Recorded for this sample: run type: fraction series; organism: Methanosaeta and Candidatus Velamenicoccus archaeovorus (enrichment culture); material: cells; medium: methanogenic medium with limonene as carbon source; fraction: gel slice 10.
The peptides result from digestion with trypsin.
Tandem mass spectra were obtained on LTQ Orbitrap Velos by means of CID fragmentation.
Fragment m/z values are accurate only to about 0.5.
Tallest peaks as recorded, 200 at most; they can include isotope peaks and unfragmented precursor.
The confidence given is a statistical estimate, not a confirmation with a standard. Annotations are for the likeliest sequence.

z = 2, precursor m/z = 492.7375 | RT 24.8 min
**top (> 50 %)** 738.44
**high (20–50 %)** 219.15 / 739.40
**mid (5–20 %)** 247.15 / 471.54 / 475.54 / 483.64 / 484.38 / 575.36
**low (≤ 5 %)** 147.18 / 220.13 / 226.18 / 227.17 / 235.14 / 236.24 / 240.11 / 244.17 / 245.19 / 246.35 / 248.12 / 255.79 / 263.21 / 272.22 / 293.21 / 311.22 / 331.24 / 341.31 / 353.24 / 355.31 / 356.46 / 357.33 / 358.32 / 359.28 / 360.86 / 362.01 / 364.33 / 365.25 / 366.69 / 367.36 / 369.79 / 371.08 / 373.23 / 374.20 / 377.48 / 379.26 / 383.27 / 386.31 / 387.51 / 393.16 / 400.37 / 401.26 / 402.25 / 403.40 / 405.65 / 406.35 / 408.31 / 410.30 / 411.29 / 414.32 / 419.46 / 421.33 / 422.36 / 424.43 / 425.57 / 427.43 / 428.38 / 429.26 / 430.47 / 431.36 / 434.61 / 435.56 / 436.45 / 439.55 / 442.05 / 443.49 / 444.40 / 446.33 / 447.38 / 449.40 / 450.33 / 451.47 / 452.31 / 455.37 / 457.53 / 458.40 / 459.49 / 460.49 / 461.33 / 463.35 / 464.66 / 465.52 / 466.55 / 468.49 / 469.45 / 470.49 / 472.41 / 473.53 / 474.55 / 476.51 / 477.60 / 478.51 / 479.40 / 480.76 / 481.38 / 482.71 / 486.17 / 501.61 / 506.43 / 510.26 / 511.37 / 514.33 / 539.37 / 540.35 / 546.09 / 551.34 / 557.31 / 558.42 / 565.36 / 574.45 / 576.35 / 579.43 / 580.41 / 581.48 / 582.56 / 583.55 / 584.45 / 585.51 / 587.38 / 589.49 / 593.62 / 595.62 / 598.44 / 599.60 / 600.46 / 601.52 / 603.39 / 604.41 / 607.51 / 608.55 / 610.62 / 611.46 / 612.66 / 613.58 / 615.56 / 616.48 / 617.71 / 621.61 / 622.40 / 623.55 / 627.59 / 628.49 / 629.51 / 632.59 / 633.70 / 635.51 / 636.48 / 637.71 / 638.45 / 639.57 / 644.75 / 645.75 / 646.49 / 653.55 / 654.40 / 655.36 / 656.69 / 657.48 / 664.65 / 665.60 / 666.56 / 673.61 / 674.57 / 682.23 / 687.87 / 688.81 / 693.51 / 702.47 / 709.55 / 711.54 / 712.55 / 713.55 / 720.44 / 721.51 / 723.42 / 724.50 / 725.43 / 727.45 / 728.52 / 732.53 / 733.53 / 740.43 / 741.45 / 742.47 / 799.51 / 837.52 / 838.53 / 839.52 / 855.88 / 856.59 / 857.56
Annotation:
y2 244.17
y3 331.24
y4 446.33
y5 575.36
y6 738.44
y6^2+ 369.79
y7 837.52
b2 247.15
b3 410.30
b6 741.45
b6-H2O 723.42
a2 219.15
p-H2O^2+ 483.64
b3 13C 411.29
y4 13C 447.38
y5 13C 576.35
b6-H2O 13C 724.50
y6 13C 739.40
b6 13C 742.47
y7 13C 838.53
ID: FVYEN[Deamidated]SPK
How sure: 0.99
Alternative assignments: none found
Modified residues: deamidation on N5
Formula: C46H65N9O15
Matched intensity: 54%
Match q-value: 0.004
Order not shown by the fragments: P7-K8